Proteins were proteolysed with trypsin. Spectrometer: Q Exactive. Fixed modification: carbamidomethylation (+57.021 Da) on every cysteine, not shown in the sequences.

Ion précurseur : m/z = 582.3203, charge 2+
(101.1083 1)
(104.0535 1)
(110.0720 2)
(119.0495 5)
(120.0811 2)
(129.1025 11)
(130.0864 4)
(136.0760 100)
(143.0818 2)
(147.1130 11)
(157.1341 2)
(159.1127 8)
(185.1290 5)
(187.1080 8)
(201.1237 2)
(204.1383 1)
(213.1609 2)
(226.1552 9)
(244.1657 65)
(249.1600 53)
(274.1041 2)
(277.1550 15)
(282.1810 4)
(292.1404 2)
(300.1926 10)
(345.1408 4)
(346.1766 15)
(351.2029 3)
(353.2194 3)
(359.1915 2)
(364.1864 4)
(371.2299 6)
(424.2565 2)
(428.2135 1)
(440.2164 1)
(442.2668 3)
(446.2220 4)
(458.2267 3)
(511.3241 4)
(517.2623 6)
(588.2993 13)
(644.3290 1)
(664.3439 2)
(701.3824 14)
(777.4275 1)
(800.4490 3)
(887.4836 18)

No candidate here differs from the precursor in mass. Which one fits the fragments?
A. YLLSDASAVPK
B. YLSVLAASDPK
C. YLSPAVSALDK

Option B, YLSVLAASDPK. Matched fragment ions of the b and y series: 4 for A, 11 for B and 5 for C.

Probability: 99%
Matched peaks:
ion	m/z
y1	147.1130
y2	244.1657
y3	359.1915
y4	446.2220
y5	517.2623
y6	588.2993
y7	701.3824
y8	800.4490
y9	887.4836
b2	277.1550
b3	364.1864
y1-H2O	129.1025
y1-NH3	130.0864
y2-H2O	226.1552
y4-H2O	428.2135
b3-H2O	346.1766
a2	249.1600
int AA	143.0818
int LA-CO	157.1341
int SV-CO	159.1127
int LA	185.1290
int SV	187.1080
int LS	201.1237
int VL	213.1609
int ASD	274.1041
int LSV-H2O	282.1810
int LSV	300.1926
int AASD	345.1408
int SVLA	371.2299
imm K	101.1083
imm Y	136.0760
Apparently also in the isolation window: GPHVCSMAEINAQGFK, charge 3, m/z 582.61; its peaks: b3 292.1404, y3 351.2029, y6 664.3439, y7 777.4275